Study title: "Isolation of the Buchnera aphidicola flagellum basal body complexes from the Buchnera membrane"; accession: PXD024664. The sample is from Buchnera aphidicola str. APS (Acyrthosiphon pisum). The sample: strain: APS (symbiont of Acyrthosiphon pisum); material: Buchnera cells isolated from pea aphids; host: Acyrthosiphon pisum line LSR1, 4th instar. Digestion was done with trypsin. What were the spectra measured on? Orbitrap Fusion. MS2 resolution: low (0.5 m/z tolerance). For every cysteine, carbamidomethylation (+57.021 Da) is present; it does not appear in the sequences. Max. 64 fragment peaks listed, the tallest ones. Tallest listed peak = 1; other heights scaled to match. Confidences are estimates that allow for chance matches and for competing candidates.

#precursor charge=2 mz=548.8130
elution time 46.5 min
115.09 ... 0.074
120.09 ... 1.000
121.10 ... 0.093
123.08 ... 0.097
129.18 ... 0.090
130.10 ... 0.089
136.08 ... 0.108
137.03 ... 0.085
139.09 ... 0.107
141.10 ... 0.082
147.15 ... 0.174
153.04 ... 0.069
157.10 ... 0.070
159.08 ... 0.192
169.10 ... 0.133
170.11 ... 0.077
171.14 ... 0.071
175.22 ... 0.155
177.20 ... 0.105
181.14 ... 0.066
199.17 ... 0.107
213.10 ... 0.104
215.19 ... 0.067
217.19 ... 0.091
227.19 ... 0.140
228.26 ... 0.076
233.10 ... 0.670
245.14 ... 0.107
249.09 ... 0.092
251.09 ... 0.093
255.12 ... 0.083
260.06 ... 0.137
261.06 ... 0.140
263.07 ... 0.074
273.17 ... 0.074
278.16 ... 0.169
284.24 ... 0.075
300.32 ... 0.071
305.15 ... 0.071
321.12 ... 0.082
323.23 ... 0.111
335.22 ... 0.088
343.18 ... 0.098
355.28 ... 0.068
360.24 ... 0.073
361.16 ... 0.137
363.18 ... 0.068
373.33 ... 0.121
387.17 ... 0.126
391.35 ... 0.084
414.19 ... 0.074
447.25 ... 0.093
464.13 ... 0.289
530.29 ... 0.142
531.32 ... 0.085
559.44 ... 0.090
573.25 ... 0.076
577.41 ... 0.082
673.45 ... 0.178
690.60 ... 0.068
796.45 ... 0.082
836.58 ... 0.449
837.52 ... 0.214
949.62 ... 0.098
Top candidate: FLYNWILK
Confidence: very high
Competing matches: nothing close
Modified residues: none
Formula: C57H81N11O11
Theoretical neutral mass: 1095.6117 Da
Precursor error: -0.2 ppm
Share of listed intensity explained: 30%
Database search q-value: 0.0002
Source protein: Glutamine--tRNA ligase (glnS, P57490)
Position in protein: 240-247
Assigned peaks:
115.09 ... 0.074 = ?
120.09 ... 1.000 = ?
121.10 ... 0.093 = ?
123.08 ... 0.097 = ?
129.18 ... 0.090 = y1-H2O
130.10 ... 0.089 = ?
136.08 ... 0.108 = immonium Y
137.03 ... 0.085 = ?
139.09 ... 0.107 = ?
141.10 ... 0.082 = ?
147.15 ... 0.174 = y1
153.04 ... 0.069 = ?
157.10 ... 0.070 = ?
159.08 ... 0.192 = immonium W
169.10 ... 0.133 = ?
170.11 ... 0.077 = ?
171.14 ... 0.071 = ?
175.22 ... 0.155 = ?
177.20 ... 0.105 = ?
181.14 ... 0.066 = ?
199.17 ... 0.107 = ?
213.10 ... 0.104 = ?
215.19 ... 0.067 = ?
217.19 ... 0.091 = ?
227.19 ... 0.140 = ?
228.26 ... 0.076 = ?
233.10 ... 0.670 = a2
245.14 ... 0.107 = ?
249.09 ... 0.092 = ?
251.09 ... 0.093 = ?
255.12 ... 0.083 = ?
260.06 ... 0.137 = y2
261.06 ... 0.140 = b2
263.07 ... 0.074 = ?
273.17 ... 0.074 = ?
278.16 ... 0.169 = ?
284.24 ... 0.075 = ?
300.32 ... 0.071 = ?
305.15 ... 0.071 = ?
321.12 ... 0.082 = ?
323.23 ... 0.111 = ?
335.22 ... 0.088 = ?
343.18 ... 0.098 = ?
355.28 ... 0.068 = y3-H2O
360.24 ... 0.073 = ?
361.16 ... 0.137 = ?
363.18 ... 0.068 = ?
373.33 ... 0.121 = y3
387.17 ... 0.126 = ?
391.35 ... 0.084 = ?
414.19 ... 0.074 = ?
447.25 ... 0.093 = ?
464.13 ... 0.289 = ?
530.29 ... 0.142 = ?
531.32 ... 0.085 = ?
559.44 ... 0.090 = y4
573.25 ... 0.076 = ?
577.41 ... 0.082 = ?
673.45 ... 0.178 = y5
690.60 ... 0.068 = ?
796.45 ... 0.082 = ?
836.58 ... 0.449 = y6
837.52 ... 0.214 = ?
949.62 ... 0.098 = y7